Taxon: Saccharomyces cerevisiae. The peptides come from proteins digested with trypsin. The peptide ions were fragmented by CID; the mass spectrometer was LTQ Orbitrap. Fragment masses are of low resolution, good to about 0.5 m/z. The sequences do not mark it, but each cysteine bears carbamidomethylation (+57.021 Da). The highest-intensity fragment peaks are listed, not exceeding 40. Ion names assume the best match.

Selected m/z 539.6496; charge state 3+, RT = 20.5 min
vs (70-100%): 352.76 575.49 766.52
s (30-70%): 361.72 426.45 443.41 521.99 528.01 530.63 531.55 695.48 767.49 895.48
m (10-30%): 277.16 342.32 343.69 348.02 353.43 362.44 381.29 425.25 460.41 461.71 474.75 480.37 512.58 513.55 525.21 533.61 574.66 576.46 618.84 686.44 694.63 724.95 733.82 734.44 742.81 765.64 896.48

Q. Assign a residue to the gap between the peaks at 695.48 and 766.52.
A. With a residue mass of 71.04, alanine (A) matches the gap of 71.04.

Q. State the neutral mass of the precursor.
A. Using (m/z − 1.00728) × 3, the mass is 1615.927 Da.

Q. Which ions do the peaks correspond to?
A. b6++ 362.44, b7++ 426.45, b8++ 461.71, y7 695.48, b14-H2O++ 724.95, b14++ 733.82, y8 766.52, y8 isotope 767.49

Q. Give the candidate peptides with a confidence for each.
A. VEETK(+4.03)K(+4.03)QASAAVSEK(+4.03) (confidence 95%)

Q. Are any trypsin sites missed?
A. Count: 0.

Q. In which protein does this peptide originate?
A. Protein ZEO1 (ZEO1, Q08245), residues 77 to 91.

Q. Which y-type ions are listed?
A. y7 and y8.